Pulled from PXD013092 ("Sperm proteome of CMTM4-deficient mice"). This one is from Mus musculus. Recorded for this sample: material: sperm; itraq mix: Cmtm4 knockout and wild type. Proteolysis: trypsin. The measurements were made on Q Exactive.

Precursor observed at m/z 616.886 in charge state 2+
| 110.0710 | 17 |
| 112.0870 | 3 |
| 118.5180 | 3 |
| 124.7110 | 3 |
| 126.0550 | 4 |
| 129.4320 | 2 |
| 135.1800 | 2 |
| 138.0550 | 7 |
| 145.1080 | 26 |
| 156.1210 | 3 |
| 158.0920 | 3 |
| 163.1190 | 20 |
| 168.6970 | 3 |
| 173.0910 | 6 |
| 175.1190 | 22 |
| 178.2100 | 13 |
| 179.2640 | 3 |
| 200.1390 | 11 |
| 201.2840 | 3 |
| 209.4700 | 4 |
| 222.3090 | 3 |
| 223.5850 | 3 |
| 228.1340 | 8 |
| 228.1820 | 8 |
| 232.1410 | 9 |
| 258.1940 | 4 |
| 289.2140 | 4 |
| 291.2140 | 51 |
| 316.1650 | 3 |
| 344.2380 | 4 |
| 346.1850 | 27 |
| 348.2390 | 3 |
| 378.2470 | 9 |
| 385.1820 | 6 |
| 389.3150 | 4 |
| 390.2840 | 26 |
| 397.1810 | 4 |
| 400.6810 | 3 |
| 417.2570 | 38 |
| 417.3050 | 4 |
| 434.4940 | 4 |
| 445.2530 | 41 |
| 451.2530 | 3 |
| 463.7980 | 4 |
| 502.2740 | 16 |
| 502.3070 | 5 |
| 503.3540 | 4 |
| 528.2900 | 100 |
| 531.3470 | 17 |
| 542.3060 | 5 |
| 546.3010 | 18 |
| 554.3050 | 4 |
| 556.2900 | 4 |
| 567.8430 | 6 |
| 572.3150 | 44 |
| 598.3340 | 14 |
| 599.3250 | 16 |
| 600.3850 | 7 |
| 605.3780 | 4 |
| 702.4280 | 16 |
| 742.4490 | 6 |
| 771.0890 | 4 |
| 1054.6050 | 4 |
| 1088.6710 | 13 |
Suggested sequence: [+144.1021]-K[+144.1021]NPNLSK[+144.1021]
Estimated confidence: secure
Modified residues: an iTRAQ 4-plex tag on the N-terminus, an iTRAQ 4-plex tag on K1 and an iTRAQ 4-plex tag on K7; Calculated monoisotopic mass: 1231.7614 Da; Share of listed intensity explained: 19%; Backbone bonds with an ion: 6 of 6; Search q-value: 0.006; From protein: 26S proteasome non-ATPase regulatory subunit 8 (Psmd8, Q9CX56); Protein positions: 108-114; Protein's organism: Mus musculus; Neutral mass: 1231.757 Da
Peak identities: 291.2140 = y1, 378.2470 = y2, 605.3780 = y4, 702.4280 = y5, 417.3050 = b1, 531.3470 = b2, 742.4490 = b4, 389.3150 = a1, 503.3540 = a2, 145.1080 = whole tag